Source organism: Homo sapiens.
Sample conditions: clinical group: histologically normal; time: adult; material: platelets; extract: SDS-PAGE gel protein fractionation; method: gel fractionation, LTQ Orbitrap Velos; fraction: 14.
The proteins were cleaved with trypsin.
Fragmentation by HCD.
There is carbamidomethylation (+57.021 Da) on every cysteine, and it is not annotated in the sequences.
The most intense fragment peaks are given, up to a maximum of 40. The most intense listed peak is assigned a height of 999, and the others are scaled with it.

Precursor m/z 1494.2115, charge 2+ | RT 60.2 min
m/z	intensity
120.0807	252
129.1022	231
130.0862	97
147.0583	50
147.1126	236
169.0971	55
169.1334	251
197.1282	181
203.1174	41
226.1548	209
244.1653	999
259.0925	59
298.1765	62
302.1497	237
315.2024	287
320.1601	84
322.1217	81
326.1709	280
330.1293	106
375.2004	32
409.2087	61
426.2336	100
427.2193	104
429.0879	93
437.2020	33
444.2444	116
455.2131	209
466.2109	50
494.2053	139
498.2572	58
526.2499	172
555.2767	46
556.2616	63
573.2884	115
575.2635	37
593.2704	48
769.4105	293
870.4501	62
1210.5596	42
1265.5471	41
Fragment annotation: 147.1126 -> y1 +K, 244.1653 -> y2 +P, 315.2024 -> y3 +A, 444.2444 -> y4 +E, 573.2884 -> y5 +E, 769.4105 -> y7 +PV, 870.4501 -> y8 +T, 494.2053 -> b4, 593.2704 -> b5 +V, 1210.5596 -> b11, 129.1022 -> y1-H2O, 130.0862 -> y1-NH3, 226.1548 -> y2-H2O, 298.1765 -> y3-NH3, 426.2336 -> y4-H2O, 427.2193 -> y4-NH3, 555.2767 -> y5-H2O, 556.2616 -> y5-NH3, 575.2635 -> b5-H2O, 466.2109 -> a4, 169.0971 -> int(AP), 169.1334 -> int(PV-CO), 197.1282 -> int(PV), 259.0925 -> int(EE), 326.1709 -> int(PVE), 330.1293 -> int(EEA), 455.2131 -> int(PVEE), 526.2499 -> int(PVEEA), 120.0807 -> F immonium
Candidate: [+43.0058]-ATFMVGSYGPRPEEYEFLTPVEEAPK (prob. 90%)
Calculated mass: 2986.4059 Da | Precursor mass error: +0.9 ppm | Observed mass: 2986.408 Da